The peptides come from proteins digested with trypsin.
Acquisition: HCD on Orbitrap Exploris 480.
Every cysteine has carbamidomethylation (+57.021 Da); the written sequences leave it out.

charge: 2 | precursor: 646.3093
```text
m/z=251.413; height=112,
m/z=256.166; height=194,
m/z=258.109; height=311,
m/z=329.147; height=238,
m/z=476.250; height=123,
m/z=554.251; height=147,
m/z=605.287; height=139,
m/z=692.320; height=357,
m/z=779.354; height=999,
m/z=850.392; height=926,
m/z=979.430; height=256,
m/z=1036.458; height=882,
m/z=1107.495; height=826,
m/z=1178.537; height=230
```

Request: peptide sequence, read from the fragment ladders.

Neutral precursor mass: 1290.604 Da, from m/z 646.3093 at charge 2+.

The y ladder begins at 19.018 (water plus a proton) and is read from the C-terminus:
y 476.250: +457.232 = a gap of unknown composition
y 605.287: +129.037 = E
y 692.320: +87.033 = S
y 779.354: +87.034 = S
y 850.392: +71.038 = A
y 979.430: +129.038 = E
y 1036.458: +57.028 = G
y 1107.495: +71.037 = A
y 1178.537: +71.042 = A
MH+ exceeds the last y ion by 113.07, corresponding to L/I

Partial sequence: LAAGEASSE(457.232 Da). Mass does not tell L from I, so L stands for either.

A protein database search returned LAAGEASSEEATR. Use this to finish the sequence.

457.232 Da is EATR, whose residues add up to 457.228.
Calculated mass 1290.605 Da; observed 1290.604 Da.

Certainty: 0.99
Fragment matches:
256.17 b3
258.11 int AGE
329.15 int AAGE
476.25 y4
554.25 y11^2+
605.29 y5
692.32 y6
779.35 y7
850.39 y8
979.43 y9
1036.46 y10
1107.50 y11
1178.54 y12